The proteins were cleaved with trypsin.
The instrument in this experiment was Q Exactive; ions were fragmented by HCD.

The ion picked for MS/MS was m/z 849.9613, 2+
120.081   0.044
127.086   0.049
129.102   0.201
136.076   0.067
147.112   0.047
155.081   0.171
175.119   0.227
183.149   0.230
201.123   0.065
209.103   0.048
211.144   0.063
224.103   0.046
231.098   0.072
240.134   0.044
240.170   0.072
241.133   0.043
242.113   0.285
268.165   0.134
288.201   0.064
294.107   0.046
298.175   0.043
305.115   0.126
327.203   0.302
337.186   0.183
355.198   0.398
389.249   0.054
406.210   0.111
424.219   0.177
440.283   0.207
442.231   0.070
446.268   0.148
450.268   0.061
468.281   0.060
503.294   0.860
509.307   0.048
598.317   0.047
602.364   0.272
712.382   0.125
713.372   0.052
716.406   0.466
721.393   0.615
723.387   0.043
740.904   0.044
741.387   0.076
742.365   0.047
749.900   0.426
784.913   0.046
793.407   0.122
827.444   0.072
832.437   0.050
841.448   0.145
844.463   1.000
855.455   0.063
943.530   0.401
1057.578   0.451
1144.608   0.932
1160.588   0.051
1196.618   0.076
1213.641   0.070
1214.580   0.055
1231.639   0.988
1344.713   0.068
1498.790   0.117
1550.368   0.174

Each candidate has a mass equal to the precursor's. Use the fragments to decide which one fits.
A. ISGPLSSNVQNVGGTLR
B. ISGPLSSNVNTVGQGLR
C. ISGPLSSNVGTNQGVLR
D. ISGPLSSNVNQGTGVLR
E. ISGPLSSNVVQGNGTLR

Answer: A

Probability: 99%
Identified fragments: 175.119 is y1, 288.201 is y2, 389.249 is y3, 446.268 is y4, 503.294 is y5, 602.364 is y6, 716.406 is y7, 844.463 is y8, 943.530 is y9, 1057.578 is y10, 1144.608 is y11, 1231.639 is y12, 1344.713 is y13, 721.393 is y14^2, 1498.790 is y15, 749.900 is y15^2, 793.407 is y16^2, 201.123 is b2, 355.198 is b4, 468.281 is b5, 855.455 is b9, 1196.618 is b12, 827.444 is y8-NH3, 1213.641 is y12-H2O, 712.382 is y14-H2O^2, 740.904 is y15-H2O^2, 741.387 is y15-NH3^2, 784.913 is y16-NH3^2, 240.134 is b3-H2O, 337.186 is b4-H2O, 450.268 is b5-H2O, 327.203 is a4, 440.283 is a5, 841.448 is precursor-NH3^2, 127.086 is GP-CO internal, 155.081 is GP internal, 183.149 is PL-CO internal, 211.144 is PL internal, 224.103 is SGP-H2O internal, 242.113 is SGP internal, 268.165 is GPL internal, 298.175 is PLS internal, 598.317 is PLSSNV internal